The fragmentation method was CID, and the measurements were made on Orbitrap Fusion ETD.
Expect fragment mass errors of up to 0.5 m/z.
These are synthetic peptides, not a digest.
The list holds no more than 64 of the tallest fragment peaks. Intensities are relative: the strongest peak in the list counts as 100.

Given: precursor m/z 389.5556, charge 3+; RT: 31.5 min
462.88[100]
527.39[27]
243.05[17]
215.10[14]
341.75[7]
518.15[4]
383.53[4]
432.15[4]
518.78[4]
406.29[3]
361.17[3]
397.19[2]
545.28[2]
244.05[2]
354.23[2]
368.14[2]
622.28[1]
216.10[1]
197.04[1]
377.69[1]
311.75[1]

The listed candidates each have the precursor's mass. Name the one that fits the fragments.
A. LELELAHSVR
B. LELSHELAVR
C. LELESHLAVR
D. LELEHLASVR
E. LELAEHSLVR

(D)
Series b and y, matched ions: 6 for A, 4 for B, 5 for C, 11 for D and 4 for E.

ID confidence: 99%
Ion assignments:
y_8++: 462.88
y_9++: 527.39
b_2+: 243.05
a_2+: 215.10
y_6++: 341.75
y_9-H2O++: 518.15
p-H2O+++: 383.53
y_4+: 432.15
y_7++: 406.29
y_3+: 361.17
y_7-H2O++: 397.19
y_5+: 545.28
b_5+: 622.28